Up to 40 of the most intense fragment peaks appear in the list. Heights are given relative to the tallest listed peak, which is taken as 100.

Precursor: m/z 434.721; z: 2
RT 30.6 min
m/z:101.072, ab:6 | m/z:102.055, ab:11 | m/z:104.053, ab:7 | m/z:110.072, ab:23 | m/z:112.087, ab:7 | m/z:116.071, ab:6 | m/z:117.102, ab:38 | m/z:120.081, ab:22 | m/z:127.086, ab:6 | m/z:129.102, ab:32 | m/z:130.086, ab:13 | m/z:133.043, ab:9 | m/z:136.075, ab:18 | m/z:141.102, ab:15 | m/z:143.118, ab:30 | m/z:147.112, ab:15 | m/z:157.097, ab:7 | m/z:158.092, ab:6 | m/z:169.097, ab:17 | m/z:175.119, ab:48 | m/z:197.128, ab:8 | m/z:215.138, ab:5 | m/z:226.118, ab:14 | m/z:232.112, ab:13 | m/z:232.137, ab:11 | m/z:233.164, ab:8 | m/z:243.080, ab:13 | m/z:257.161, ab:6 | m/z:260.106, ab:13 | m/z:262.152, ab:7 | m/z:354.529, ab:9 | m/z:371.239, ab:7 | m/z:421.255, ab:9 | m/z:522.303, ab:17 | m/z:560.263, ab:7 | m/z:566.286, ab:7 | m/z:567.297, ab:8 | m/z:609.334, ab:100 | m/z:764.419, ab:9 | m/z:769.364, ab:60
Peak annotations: 609.33 -> y5, 769.36 -> y6, 175.12 -> y1, 120.08 -> imm F, 522.30 -> y4, 232.11 -> a2, 260.11 -> b2, 133.04 -> imm C(cam), 421.26 -> y3, 112.09 -> imm R-NH3, 158.09 -> y1-NH3, 257.16 -> y2-NH3
Best hit: VC(cam)STFVR
Match probability: 0.99
PTMs: carbamidomethylation on C2
Elemental formula: C37H61N11O11S
Calculated monoisotopic mass: 867.4273 Da
Intensity explained: 47%
Cleavages seen: 5 of 6
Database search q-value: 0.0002
Measured neutral mass: 867.427 Da
Residues the ladder does not order: F5-V6

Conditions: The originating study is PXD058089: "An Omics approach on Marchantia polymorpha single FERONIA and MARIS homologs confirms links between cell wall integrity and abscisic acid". Species of origin: Marchantia polymorpha. Conditions of this sample: run type: fraction series; material: thallus with rhizoids; pooled conditions: Tak-1, Tak-2, Mpfer-1, Mpmri-1; extract: strong cation exchange fractionation; fraction: SCX fraction 8. Protein digestion was performed with trypsin. Instrument: Q Exactive Plus, HCD.